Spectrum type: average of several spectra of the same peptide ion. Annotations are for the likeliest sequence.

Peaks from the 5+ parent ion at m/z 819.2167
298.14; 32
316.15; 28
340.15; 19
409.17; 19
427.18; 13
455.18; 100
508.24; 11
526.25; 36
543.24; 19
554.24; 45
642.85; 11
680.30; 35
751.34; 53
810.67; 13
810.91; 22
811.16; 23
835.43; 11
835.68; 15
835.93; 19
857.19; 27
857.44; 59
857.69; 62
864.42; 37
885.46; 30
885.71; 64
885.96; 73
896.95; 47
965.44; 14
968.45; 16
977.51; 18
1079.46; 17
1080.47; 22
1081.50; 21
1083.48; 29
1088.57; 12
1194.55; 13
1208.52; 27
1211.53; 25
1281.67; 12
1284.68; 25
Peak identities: 455.18 b4 | 751.34 y6 | 896.95 y15++ | 554.24 b5 | 864.42 y7 | 526.25 a5 | 680.30 y5 | 340.15 b3 | 543.24 y4 | 977.51 y8 | 427.18 a4
Assignment: Q(pyro)IDDVLSVASVRPAVLQVEC(cam)HPYLAQNELIAHC(cam)HAR
Confidence: 90%
PTMs: cyclisation to pyroglutamate on Q1, carbamidomethylation on C20 and carbamidomethylation on C33

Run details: Sampled organism(s): Mus musculus. How were the ions fragmented? By HCD.